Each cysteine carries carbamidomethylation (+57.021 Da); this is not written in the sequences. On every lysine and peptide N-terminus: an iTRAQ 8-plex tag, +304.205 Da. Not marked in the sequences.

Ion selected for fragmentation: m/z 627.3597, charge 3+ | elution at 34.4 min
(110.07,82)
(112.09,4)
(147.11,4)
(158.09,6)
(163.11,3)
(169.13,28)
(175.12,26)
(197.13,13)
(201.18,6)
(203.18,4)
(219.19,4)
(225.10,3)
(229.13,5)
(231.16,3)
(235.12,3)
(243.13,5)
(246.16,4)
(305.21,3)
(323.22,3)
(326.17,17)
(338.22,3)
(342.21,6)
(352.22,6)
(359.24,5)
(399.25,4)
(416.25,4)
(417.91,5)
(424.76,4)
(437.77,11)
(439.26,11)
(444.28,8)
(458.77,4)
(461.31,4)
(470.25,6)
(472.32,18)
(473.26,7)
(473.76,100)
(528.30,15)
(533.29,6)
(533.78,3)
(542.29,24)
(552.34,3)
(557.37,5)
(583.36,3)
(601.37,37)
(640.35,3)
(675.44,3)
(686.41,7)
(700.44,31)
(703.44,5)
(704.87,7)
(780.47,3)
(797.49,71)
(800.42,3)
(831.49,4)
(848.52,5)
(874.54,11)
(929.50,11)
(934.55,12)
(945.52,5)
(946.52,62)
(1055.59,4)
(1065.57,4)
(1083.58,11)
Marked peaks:
immonium H: 110.07
immonium R-NH3: 112.09
y(1)-NH3+: 158.09
internal PV-CO: 169.13
y(1)+: 175.12
internal PV: 197.13
y(2)-NH3+: 229.13
b(1)++: 231.16
internal HP: 235.12
internal LE: 243.13
y(2)+: 246.16
internal PVE: 326.17
y(3)-NH3+: 342.21
b(3)++: 352.22
y(3)+: 359.24
y(7)++: 399.25
b(5)++: 416.25
internal PVEL: 439.26
y(8)-H2O++: 458.77
b(1)+: 461.31
y(4)+: 472.32
b(6)++: 473.76
b(7)-H2O++: 533.29
b(7)-NH3++: 533.78
b(7)++: 542.29
b(2)-NH3+: 557.37
y(5)-H2O+: 583.36
y(5)+: 601.37
b(9)++: 640.35
a(3)+: 675.44
b(3)-NH3+: 686.41
y(6)+: 700.44
b(3)+: 703.44
b(10)++: 704.87
y(7)-NH3+: 780.47
y(7)+: 797.49
b(5)+: 831.49
b(6)-NH3+: 929.50
y(8)+: 934.55
b(6)+: 946.52
a(7)+: 1055.59
b(7)-H2O+: 1065.57
b(7)+: 1083.58
Call: RLEAGDHPVELLAR (high, 99%)
Mods: only the fixed ones | Theoretical neutral mass: 1879.0582 Da | Error: -0.5 ppm | Matched intensity: 85% | Bond coverage: 11 of 13 | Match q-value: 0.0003 | Protein match: SPARC (SPARC, A9LLG1) | Position in protein: 205-218 | Species: Capra hircus | Order not fixed by the main ion series: L2-E3, A4-G5

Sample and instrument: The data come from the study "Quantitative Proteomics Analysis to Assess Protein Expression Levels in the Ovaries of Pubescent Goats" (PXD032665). Sample species: Capra hircus. The sample: strain: Anhui white goat; material: ovary; itraq mix: prepubertal and pubertal ovaries. The enzyme used for digestion was trypsin. Which instrument? Q Exactive HF.